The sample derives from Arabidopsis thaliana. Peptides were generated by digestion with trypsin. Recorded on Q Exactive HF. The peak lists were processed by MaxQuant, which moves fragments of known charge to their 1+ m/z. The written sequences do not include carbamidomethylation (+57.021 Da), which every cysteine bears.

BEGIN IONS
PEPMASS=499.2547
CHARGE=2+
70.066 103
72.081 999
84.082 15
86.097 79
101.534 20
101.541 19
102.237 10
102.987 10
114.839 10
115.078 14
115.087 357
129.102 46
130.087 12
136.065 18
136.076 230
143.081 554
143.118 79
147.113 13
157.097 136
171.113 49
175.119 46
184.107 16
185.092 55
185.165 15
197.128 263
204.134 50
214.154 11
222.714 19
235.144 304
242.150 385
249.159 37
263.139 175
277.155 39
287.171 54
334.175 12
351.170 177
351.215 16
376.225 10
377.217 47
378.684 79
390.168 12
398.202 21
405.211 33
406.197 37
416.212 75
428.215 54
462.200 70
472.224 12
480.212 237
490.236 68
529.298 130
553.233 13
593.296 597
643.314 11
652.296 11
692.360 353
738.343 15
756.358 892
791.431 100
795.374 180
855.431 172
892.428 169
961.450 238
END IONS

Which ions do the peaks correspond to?
147.113 is y1 +K; 204.134 is y2 +G; 351.170 is y3 +M[+15.9949]; 480.212 is y4 +E; 593.296 is y5 +L; 756.358 is y6 +Y; 378.684 is y6^2; 855.431 is y7 +V; 428.215 is y7^2; 143.081 is b2 +AA; 242.150 is b3 +V; 405.211 is b4 +Y; 129.102 is y1-18; 130.087 is y1-17; 287.171 is y3-64; 416.212 is y4-64; 462.200 is y4-18; 529.298 is y5-64; 692.360 is y6-64; 738.343 is y6-18; 791.431 is y7-64; 115.087 is a2; 214.154 is a3; 377.217 is a4; 143.118 is int. AV-28; 171.113 is int. AV; 235.144 is int. VY-28; 249.159 is int. YL-28; 263.139 is int. VY; 277.155 is int. YL; 334.175 is int. AVY; 376.225 is int. VYL; 390.168 is int. LEM[+15.9949]; 406.197 is int. YLE; 553.233 is int. YLEM[+15.9949]; 72.081 is imm(V); 84.082 is imm(K-17); 86.097 is imm(L/I); 136.076 is imm(Y)

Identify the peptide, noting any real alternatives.
1) AAVYLEM[+15.9949]GK (0.99)

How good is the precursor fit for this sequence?
The m/z calculates to 499.2548, so the error is -0.2 ppm.

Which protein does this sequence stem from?
Hsp70-Hsp90 organizing protein 1 (HOP1, Q9LNB6), residues 285 to 293 (not unique: other genes encoding it, 6).

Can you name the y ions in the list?
y1, y2, y3, y4, y5, y6 and y7.

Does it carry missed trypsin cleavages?
Missed cleavages: none.